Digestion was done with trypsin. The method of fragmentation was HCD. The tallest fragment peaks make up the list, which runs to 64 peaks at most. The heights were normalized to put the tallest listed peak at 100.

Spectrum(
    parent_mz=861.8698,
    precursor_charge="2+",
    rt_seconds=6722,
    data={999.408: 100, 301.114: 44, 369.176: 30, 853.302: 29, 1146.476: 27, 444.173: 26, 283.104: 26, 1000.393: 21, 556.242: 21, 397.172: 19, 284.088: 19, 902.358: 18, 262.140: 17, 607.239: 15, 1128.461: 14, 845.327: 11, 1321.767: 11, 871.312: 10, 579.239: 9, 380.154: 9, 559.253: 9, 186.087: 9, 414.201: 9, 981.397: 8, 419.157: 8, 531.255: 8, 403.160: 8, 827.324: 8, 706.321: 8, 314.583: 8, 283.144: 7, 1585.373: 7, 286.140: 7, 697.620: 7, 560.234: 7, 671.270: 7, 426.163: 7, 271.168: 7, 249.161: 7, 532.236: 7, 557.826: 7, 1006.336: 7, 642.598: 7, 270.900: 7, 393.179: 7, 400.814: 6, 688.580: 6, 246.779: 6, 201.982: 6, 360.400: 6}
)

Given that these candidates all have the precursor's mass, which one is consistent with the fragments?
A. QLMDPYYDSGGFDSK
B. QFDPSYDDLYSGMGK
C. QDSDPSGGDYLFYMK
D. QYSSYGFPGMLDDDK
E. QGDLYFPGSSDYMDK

Candidate E, QGDLYFPGSSDYMDK. b and y ions matched to peaks: 0 for A, 0 for B, 0 for C, 2 for D and 11 for E.

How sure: high, 99%
Explained peaks:
mz,ion
262.140,y2
393.179,y3
556.242,y4
671.270,y5
845.327,y7
902.358,y8
999.408,y9
1146.476,y10
186.087,b2
301.114,b3
414.201,b4
827.324,y7-H2O
981.397,y9-H2O
1128.461,y10-H2O
283.104,b3-H2O
284.088,b3-NH3
397.172,b4-NH3
559.253,b5-H2O
560.234,b5-NH3
706.321,b6-H2O
286.140,int. GDL
444.173,int. PGSSD
607.239,int. PGSSDY